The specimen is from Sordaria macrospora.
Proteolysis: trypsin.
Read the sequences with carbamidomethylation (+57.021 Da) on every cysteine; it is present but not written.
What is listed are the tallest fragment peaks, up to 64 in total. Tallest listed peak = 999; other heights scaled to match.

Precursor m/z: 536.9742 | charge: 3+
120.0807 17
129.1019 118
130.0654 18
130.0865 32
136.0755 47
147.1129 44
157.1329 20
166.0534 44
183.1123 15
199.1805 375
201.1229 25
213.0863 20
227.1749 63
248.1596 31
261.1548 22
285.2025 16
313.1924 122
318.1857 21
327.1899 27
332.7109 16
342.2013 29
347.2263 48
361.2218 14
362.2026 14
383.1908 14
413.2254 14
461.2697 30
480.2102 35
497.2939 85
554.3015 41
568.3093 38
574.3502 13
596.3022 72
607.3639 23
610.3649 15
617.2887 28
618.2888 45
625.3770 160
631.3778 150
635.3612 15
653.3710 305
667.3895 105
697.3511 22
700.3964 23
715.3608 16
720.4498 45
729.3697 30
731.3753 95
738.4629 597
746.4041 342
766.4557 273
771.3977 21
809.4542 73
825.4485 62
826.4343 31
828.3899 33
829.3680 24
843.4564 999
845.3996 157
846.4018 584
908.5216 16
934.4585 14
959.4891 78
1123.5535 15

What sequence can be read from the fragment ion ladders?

Precursor m/z 536.9742, charge 3+, neutral mass 1607.901 Da.

The y-ion series, read from the C-terminus, with a start of 19.018 (water plus a proton):
y1 147.1129: +128.0951 = K
y2 248.1596: +101.0467 = T
y3 347.2263: +99.0667 = V
y4 461.2697: +114.0434 = N
y5 574.3502: +113.0805 = L/I
y6 631.3778: +57.0276 = G
y7 746.4041: +115.0263 = a mass that would fit D
y8 843.4564: +97.0523 = P
Gap from the last y ion to MH+: 765.45 = an unread stretch

b ladder as read from the N-terminus, with a proton (1.007) as the base:
b2 285.2025: +284.1952 = a gap that could be K + R
b ion 554.3015: +269.0990 = an unread stretch
b ion 653.3710: +99.0695 = V
b ion 766.4557: +113.0847 = L/I

Reading, N- to C-terminus: {284.1952}{269.0990}VLP{115.0263}GLNVTK (unresolved stretches are given as masses). L is written for L/I.

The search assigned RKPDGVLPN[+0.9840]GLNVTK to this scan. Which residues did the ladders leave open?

RK accounts for the 284.1952 gap (calc. 284.196).
PDG accounts for the 269.0990 gap (calc. 269.101).
N[+0.9840] accounts for the 115.0263 gap (calc. 115.027).
Calculated mass 1607.900 Da; observed 1607.901 Da.

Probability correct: 99%
Interpreted peaks: y8 at 843.46, a7 at 738.46, y7 at 746.40, b6 at 653.37, b7 at 766.46, a6 at 625.38, y6 at 631.38, y1-H2O at 129.10, int. PN[+0.9840]GLNV at 596.30, y8-H2O at 825.45, y3 at 347.23, y1 at 147.11, b5 at 554.30, y1-NH3 at 130.09, y8-NH3 at 826.43, y2 at 248.16, y4 at 461.27, y7-NH3 at 729.37, b6²⁺ at 327.19, int. VT at 201.12, b6-H2O²⁺ at 318.19, int. PD at 213.09, b2 at 285.20, b6-H2O at 635.36, int. VT-H2O at 183.11, y8-H2O²⁺ at 413.23, int. LPN[+0.9840]G at 383.19, y5 at 574.35